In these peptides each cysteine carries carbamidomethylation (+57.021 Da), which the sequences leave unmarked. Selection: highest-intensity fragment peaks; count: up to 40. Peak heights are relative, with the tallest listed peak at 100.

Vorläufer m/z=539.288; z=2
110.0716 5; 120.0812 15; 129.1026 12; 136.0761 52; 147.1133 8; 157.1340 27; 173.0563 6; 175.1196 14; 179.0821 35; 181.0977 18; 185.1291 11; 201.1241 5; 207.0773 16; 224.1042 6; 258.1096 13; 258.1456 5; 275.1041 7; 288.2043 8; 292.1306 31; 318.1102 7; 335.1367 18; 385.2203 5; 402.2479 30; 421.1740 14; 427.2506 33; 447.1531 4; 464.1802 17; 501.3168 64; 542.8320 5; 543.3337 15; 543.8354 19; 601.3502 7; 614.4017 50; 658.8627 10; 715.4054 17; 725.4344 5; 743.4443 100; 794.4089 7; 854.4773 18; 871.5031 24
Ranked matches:
  (carb)-YQEIVNIR | 85%
  another sequence or form | 15%
Calculated monoisotopic mass: 1076.5615 Da | Bonds covered: 7 of 7 | Observed mass: 1076.561 Da | Order not shown by the fragments: none
Identified fragments: 136.0761: imm. Y | 175.1196: y1 | 179.0821: a1 | 207.0773: b1 | 258.1096: internal QE | 288.2043: y2 | 318.1102: b2-NH3 | 335.1367: b2 | 385.2203: y3-NH3 | 402.2479: y3 | 427.2506: y7-H2O 2+ | 447.1531: b3-NH3 | 464.1802: b3 | 501.3168: y4 | 614.4017: y5 | 725.4344: y6-H2O | 743.4443: y6 | 854.4773: y7-NH3 | 871.5031: y7

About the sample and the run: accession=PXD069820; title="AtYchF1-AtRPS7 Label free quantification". The sample is from Arabidopsis thaliana. Experimental condition: material: whole seedlings; time: 11 days old. The protein sample was treated with trypsin for digestion. For these measurements the instrument was Orbitrap Fusion Lumos and fragmentation was done by HCD.